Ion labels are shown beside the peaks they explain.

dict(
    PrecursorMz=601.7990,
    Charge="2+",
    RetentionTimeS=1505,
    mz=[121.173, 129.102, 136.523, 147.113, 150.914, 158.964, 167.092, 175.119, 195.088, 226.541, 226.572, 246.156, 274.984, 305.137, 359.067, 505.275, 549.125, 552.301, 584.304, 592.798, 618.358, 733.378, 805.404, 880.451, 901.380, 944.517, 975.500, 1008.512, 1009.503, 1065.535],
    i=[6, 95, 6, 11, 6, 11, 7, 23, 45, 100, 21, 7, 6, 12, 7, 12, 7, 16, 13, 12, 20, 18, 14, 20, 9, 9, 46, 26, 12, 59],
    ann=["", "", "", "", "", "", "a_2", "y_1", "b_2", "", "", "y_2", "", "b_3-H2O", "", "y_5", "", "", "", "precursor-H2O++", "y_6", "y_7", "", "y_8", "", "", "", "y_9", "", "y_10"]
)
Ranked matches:
#1 HGQFDLASTAR (prob. 0.99)
PTMs: none
Error: -0.4 ppm
Bond coverage: 8 of 10
From protein: Glucose-methanol-choline oxidoreductase N-terminal domain-containing protein (FOMPIDRAFT_158549, S8ER84)
Precursor neutral mass: 1201.583 Da

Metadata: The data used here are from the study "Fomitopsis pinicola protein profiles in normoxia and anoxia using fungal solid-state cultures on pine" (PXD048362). The material is from Fomitopsis pinicola. Protein cleavage by trypsin. Spectrometer: Orbitrap Exploris 480.